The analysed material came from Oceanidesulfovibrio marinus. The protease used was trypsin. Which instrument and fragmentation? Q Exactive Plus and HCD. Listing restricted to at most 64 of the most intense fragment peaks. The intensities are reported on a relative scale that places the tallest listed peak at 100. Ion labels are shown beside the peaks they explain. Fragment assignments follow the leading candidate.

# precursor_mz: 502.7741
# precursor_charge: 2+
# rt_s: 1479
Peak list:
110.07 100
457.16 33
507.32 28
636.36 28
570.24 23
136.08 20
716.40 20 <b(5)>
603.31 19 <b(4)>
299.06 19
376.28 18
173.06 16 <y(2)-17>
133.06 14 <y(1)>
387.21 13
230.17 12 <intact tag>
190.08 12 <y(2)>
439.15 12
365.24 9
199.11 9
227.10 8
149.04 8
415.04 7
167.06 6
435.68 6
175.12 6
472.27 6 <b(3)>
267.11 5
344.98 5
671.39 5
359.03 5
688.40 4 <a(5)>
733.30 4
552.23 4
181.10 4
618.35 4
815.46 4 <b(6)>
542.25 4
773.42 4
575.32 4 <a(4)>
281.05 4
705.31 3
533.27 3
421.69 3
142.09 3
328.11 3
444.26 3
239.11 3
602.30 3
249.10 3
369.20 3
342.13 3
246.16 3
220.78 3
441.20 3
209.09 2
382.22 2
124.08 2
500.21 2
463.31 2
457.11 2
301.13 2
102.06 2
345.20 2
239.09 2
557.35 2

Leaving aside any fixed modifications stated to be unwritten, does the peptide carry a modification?
Yes, it has a TMT 6/10/11-plex tag on the N-terminus.

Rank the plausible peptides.
1. [TMT6plex]-GQGMLVGN (prob. 0.98)

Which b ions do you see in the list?
b3, b4, b5 and b6.

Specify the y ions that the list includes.
y1 and y2.

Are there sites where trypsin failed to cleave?
It has none.

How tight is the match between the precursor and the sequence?
Theoretical m/z = 502.7735, thus error = +1.3 ppm.